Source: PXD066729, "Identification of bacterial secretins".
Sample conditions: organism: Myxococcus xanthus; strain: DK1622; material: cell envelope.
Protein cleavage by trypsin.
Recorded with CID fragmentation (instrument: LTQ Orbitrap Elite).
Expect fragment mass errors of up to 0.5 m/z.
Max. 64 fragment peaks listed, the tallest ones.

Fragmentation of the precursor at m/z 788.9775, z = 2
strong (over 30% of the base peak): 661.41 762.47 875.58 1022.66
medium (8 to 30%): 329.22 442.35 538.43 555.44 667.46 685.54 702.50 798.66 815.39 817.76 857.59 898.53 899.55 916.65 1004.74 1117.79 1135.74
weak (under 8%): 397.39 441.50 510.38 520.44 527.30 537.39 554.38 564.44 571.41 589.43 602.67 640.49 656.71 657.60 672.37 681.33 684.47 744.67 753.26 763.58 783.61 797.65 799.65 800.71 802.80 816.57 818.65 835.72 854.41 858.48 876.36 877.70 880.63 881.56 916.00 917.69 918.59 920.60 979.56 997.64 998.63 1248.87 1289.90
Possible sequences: {"TNLLLFLTPYIIR": "99%"}
Bond coverage: 8 of 12 | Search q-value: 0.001 | Source protein: General secretion pathway protein D (gspD, Q1D9E0) | Position in protein: 697-709 | Measured neutral mass: 1575.940 Da | Order taken from the database: T1-L3, Y10-I11, I12-R13
Annotation:
- b3, 329.22
- b4, 442.35
- b5-H2O, 537.39
- b5-NH3, 538.43
- b5, 555.44
- y4, 564.44
- y5, 661.41
- b6-H2O, 684.47
- b6-NH3, 685.54
- b6, 702.50
- y6, 762.47
- y6 M+1, 763.58
- b7-H2O, 797.65
- b7-NH3, 798.66
- b7-NH3 M+1, 799.65
- y7-H2O, 857.59
- y7, 875.58
- b8-H2O, 898.53
- b8, 916.65
- b8 M+1, 917.69
- y8, 1022.66
- y9-H2O, 1117.79
- y9, 1135.74
- y10, 1248.87
- b11, 1289.90